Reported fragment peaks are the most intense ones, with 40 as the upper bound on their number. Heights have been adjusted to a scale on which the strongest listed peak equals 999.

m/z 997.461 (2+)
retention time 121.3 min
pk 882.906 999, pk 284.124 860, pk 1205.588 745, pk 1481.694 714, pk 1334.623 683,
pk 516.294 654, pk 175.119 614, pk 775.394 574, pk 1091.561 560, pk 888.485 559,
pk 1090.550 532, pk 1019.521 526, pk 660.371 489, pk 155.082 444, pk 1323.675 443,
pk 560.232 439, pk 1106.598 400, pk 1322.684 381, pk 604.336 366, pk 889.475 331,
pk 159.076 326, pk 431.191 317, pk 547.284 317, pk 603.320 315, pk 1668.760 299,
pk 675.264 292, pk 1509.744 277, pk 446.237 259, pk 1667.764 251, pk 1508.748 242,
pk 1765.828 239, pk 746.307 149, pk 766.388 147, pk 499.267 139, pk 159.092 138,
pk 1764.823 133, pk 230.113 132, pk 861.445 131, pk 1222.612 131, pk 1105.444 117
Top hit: TGAPGEFEDAMLDITAAER
Probability: 99%
Alternative assignments: none in contention
Mods: none
Cleavages seen: 14 of 18
Source protein: Iron-sulfur cluster-binding protein (SPO0766, Q5LVD6)
Precursor neutral mass: 1992.907 Da
What each peak is:
155.082,internal-PG
159.076,b2
175.119,y1
230.113,b3
284.124,internal-PGE
431.191,internal-PGEF
446.237,y4
547.284,y5
560.232,internal-PGEFE
660.371,y6
675.264,internal-PGEFED
775.394,y7
882.906,y16++
888.485,y8
1019.521,y9
1090.550,y10
1091.561,y10 iso1
1205.588,y11
1334.623,y12
1481.694,y13
1667.764,y15
1668.760,y15 iso1
1764.823,y16
1765.828,y16 iso1

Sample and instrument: Species listed for the study: Alteromonas macleodii and Ruegeria pomeroyi DSS-3. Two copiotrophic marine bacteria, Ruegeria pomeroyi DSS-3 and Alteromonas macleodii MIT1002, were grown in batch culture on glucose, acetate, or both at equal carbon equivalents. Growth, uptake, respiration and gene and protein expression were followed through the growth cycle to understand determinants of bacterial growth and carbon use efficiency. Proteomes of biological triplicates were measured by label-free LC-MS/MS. The proteins underwent trypsin digestion. Mass spectrometer used: Orbitrap Fusion.